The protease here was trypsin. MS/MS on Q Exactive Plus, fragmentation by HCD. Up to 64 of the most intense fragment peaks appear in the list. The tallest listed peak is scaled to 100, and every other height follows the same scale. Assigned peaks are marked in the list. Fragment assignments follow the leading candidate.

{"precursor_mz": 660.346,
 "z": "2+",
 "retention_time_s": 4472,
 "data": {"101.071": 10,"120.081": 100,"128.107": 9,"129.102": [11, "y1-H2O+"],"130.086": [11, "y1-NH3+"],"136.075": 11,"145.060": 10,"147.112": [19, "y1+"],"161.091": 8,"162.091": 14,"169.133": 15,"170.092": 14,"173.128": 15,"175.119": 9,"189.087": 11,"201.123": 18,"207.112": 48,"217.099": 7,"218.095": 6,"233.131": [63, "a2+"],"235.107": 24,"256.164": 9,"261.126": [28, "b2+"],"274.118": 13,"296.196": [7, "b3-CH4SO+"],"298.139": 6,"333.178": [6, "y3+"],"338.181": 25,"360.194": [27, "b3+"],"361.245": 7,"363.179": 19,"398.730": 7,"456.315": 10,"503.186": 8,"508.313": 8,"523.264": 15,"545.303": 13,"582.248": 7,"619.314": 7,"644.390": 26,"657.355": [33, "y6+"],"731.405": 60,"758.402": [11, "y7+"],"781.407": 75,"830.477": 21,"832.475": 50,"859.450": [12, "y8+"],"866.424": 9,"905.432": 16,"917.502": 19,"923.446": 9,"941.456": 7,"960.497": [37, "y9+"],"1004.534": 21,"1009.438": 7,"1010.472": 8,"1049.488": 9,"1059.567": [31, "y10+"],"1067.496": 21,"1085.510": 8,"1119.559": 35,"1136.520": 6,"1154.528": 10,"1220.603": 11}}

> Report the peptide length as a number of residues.
Peptide length = 12 residues.

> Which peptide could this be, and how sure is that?
M(+15.99)IVTTTPNIEGK - secure